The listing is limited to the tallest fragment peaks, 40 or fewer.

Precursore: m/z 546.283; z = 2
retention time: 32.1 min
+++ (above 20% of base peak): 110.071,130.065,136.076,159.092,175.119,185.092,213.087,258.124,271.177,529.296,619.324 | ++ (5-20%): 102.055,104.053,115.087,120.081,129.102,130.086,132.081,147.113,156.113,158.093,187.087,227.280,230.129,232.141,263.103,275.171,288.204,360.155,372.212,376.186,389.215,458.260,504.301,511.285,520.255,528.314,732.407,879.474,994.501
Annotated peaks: b_2 213.087; y_6 619.324; a_2 185.092; y_1 147.113; y_1-H2O 129.102; b_3 360.155; y_5 520.255; y_1-NH3 130.086; F immonium 120.081; y_8 879.474; y_7 732.407; y_9 994.501; y_4 389.215; M immonium 104.053; y_3 275.171; DFI internal 376.186
Shortlist:
#1 PDFIVMNGAK	0.99
Modifications: none
Calculated monoisotopic mass: 1090.5481 Da
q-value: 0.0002
Order not fixed by the main ion series: G8-A9

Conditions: Proteins were proteolysed with trypsin. The method of fragmentation was HCD.